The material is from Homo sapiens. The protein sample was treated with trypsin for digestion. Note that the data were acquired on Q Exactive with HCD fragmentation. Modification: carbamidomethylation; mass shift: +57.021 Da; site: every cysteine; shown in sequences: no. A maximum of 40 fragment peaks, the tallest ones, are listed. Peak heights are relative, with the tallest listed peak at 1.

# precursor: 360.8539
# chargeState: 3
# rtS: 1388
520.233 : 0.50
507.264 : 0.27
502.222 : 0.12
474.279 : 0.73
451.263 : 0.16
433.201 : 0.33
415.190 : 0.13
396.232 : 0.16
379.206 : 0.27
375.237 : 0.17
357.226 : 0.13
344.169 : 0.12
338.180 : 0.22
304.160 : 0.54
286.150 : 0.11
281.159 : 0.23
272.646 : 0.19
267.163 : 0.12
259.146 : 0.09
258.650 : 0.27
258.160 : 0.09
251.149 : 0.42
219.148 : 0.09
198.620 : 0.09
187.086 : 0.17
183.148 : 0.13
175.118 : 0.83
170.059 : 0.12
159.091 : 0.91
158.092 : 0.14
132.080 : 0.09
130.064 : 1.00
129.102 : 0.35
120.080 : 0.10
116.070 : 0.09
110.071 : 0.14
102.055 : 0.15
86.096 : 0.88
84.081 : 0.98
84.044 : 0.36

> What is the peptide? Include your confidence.
- KFVWSEER (confidence 99%)

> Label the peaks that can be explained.
m/z 84.044: imm(E-H2O)
m/z 84.081: imm(K-NH3)
m/z 102.055: imm(E)
m/z 120.080: imm(F)
m/z 158.092: y1-NH3+
m/z 159.091: imm(W)
m/z 175.118: y1+
m/z 258.160: b2-H2O+
m/z 272.646: b4-NH3++
m/z 281.159: b4++
m/z 286.150: y2-H2O+
m/z 304.160: y2+
m/z 357.226: b3-H2O+
m/z 375.237: b3+
m/z 415.190: y3-H2O+
m/z 433.201: y3+
m/z 502.222: y4-H2O+
m/z 520.233: y4+

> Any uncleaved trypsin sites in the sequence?
1; cleavage was missed after K1.

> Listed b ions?
b3 and b4.

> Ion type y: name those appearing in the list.
y1, y2, y3 and y4.